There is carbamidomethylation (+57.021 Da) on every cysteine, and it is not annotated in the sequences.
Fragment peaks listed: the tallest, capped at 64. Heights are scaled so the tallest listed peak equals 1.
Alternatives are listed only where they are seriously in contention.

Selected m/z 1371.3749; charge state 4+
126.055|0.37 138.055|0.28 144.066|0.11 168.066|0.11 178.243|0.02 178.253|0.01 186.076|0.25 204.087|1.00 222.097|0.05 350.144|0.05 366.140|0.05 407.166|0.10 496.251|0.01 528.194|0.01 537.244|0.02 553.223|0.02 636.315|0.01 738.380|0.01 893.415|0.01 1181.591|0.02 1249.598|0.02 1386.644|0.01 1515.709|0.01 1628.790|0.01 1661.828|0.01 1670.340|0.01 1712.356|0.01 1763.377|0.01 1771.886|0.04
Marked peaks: y5 at 537.244 | y6 +V at 636.315 | y8 +QE at 893.415 | y11 +NEI at 1249.598 | y12 +H at 1386.644 | b5 at 496.251 | b7 +LE at 738.380 | ox HexNAc fragment at 138.055 | ox HexNAc fragment at 144.066 | ox HexNAc-2H2O at 168.066 | ox HexNAc-H2O at 186.076 | ox HexNAc at 204.087 | ox HexHexNAc at 366.140 | ox Hex2HexNAc at 528.194 | Y1³⁺ at 1181.591 | Y0²⁺ at 1670.340 | Y1²⁺ at 1771.886
Interpretation: VPNNALEGLENLTALYLQHNEIQEVGSSMR plus an N-glycan near 2143 Da; its composition is open (prob. 90%)
Precursor neutral mass: 5481.470 Da

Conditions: Sample organism: Homo sapiens. Recorded for this sample: material: intervertebral disc; extract: 4M guanidine hydrochloride extract, tryptic peptides; fraction: high pH reversed-phase fraction 2. The proteins underwent trypsin digestion. Mass spectrometer: Orbitrap Fusion Lumos. Fragmentation method: HCD.